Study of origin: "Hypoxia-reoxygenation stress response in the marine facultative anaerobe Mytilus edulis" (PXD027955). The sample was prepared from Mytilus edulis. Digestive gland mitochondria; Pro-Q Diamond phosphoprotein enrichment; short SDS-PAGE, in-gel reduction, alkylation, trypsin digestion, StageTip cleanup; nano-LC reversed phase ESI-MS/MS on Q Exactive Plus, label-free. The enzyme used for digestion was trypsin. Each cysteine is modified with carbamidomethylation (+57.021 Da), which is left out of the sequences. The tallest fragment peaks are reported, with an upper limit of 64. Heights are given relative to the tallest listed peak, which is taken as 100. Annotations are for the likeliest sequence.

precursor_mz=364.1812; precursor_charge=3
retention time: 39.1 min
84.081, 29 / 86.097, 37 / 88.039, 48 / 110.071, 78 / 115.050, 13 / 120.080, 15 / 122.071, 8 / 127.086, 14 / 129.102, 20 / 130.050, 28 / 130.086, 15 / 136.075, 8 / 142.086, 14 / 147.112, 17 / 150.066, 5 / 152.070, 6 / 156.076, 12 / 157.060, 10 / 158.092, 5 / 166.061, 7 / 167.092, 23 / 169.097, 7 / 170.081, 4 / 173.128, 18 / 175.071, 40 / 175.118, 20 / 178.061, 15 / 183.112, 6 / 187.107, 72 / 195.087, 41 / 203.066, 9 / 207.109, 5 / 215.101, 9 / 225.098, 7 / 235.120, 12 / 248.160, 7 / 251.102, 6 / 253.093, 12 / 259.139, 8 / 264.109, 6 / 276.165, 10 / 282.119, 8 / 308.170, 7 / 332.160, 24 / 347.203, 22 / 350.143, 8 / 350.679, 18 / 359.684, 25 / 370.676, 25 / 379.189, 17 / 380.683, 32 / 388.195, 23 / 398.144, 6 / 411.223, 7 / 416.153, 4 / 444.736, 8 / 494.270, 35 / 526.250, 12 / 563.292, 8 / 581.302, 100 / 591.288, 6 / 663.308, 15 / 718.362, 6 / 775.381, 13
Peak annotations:
y1 +R 175.12
y2 +T 276.17
y3 +A 347.20
y4 +F 494.27
y5 +S 581.30
y6 +H 718.36
y6^2 359.68
y7 +G 775.38
y7^2 388.20
y8^2 +L 444.74
b2 +DS 203.07
y1-NH3 158.09
y2-NH3 259.14
y5-H2O 563.29
y6-H2O^2 350.68
y7-H2O^2 379.19
a1 88.04
a2 175.07
internal-GH-CO 167.09
internal-GH 195.09
internal-HS 225.10
internal-GHS-H2O 264.11
internal-GHS 282.12
internal-LGH 308.17
immonium L/I 86.10
immonium H 110.07
immonium F 120.08
Candidate: DSLGHSFATR
Est. probability: 99%
Formula: C46H71N15O16 | Calculated mass: 1089.5203 Da | Explained intensity: 55% | Cleavages seen: 8 of 9 | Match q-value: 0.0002 | Precursor neutral mass: 1089.522 Da | Order not fixed by the main ion series: D1-S2